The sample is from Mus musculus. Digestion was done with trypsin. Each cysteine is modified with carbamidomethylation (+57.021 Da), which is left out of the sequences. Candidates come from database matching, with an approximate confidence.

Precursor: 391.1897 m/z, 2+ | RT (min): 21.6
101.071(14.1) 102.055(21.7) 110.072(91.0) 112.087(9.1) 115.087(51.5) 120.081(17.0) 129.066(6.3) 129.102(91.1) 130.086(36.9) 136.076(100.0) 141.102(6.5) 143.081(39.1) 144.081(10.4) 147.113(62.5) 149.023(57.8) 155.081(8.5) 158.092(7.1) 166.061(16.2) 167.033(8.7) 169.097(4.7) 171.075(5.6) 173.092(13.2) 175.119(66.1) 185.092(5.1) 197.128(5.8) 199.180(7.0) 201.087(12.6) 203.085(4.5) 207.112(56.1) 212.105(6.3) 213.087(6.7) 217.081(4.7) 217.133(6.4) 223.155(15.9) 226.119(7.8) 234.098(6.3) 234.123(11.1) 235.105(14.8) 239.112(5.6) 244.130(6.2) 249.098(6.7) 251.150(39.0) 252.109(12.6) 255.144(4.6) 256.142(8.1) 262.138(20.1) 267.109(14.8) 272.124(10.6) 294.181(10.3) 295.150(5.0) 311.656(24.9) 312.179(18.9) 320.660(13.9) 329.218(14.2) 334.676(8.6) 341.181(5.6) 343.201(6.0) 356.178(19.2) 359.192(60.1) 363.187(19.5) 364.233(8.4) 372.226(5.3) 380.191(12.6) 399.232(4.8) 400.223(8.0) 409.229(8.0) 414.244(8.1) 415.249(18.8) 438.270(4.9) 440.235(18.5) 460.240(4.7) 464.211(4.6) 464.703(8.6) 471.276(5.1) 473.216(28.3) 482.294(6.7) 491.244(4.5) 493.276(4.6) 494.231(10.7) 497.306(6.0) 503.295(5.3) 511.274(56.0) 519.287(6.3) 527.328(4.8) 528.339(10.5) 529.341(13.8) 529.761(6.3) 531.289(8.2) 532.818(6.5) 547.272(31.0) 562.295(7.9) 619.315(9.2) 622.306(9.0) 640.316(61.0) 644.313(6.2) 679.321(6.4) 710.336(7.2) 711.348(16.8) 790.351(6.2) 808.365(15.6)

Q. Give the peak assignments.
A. 147.113 (y1+ +K), 262.138 (y2+ +D), 359.192 (y3+ +P), 460.240 (y4+ +T), 547.272 (y5+ +S), 710.336 (y6+ +Y), 235.105 (b2+ +AY), 129.102 (y1-H2O+), 130.086 (y1-NH3+), 244.130 (y2-H2O+), 341.181 (y3-H2O+), 207.112 (a2+), 136.076 (immonium Y)

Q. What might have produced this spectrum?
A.
  AYSTPDK (prob. 99%)

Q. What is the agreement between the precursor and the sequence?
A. m/z (calc) = 391.1900; error = -0.7 ppm.

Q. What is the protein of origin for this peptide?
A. Calcium uptake protein 1, mitochondrial (Micu1, Q8VCX5), residues 122 to 128.